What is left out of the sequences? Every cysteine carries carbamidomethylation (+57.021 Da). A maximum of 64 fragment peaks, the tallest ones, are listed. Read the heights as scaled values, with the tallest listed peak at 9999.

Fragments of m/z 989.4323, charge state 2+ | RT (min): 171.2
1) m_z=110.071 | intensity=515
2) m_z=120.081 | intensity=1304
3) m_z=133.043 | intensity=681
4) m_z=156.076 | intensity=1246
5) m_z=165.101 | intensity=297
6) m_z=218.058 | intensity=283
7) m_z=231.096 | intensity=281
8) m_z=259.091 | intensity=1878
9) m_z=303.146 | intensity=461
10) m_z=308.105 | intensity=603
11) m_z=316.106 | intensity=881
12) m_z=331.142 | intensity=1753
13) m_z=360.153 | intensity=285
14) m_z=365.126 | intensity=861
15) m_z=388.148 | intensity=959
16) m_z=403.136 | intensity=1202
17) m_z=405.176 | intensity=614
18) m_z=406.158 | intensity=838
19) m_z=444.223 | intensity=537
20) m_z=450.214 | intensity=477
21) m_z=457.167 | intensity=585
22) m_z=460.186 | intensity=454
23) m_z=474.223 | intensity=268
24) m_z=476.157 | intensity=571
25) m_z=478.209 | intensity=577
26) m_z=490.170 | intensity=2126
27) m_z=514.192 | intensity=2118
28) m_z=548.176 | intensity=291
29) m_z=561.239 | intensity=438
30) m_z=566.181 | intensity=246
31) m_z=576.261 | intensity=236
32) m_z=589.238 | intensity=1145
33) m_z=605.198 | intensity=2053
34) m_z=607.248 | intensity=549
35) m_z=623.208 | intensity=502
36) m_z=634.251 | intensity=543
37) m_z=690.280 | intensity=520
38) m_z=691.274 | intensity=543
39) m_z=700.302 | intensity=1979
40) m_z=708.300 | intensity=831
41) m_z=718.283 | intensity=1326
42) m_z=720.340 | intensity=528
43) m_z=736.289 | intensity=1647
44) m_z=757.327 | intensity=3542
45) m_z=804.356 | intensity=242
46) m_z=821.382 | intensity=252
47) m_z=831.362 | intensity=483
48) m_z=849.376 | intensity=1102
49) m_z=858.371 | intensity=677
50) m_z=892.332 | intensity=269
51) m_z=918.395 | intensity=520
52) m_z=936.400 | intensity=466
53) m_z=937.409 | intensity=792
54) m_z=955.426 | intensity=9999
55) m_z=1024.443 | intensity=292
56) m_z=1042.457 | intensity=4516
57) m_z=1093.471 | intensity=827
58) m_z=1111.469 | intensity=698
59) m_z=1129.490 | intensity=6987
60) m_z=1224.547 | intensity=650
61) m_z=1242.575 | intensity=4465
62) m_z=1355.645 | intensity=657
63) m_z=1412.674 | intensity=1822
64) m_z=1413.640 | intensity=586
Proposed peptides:
  EEFCGLLSSPTGPLSSCH [99%]
PTMs: only the fixed ones
Elemental formula: C83H128N22O30S2
Error: -5.4 ppm
Intensity explained: 83%
Bonds covered: 15 of 17
Protein: IgGFc-binding protein (FCGBP, Q9Y6R7)
Taxon: Homo sapiens
Measured neutral mass: 1976.850 Da
Order taken from the database: P13-L14
Assignments: 110.071 immonium H, 120.081 immonium F, 133.043 immonium C(cam), 156.076 y1, 218.058 CG internal, 231.096 a2, 259.091 b2, 308.105 FC internal, 316.106 y2, 331.142 CGL internal, 365.126 FCG internal, 388.148 b3-H2O, 403.136 y3, 406.158 b3, 444.223 CGLL internal, 478.209 y9(2+), 490.170 y4, 548.176 b4-H2O, 566.181 b4, 605.198 b5-H2O, 623.208 b5, 700.302 y6, 708.300 a6, 718.283 b6-H2O, 736.289 b6, 757.327 y7, 821.382 a7, 831.362 b7-H2O, 849.376 b7, 858.371 y8, 918.395 b8-H2O, 936.400 b8, 937.409 y9-H2O, 955.426 y9, 1024.443 y10-H2O, 1042.457 y10, 1111.469 y11-H2O, 1129.490 y11, 1224.547 y12-H2O, 1242.575 y12, 1355.645 y13, 1412.674 y14

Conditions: The sample under study is from Homo sapiens. Experimental condition: material: colorectal tissue, microdissected cells (FFPE); clinical group: normal mucosa. Precursors were fragmented using HCD.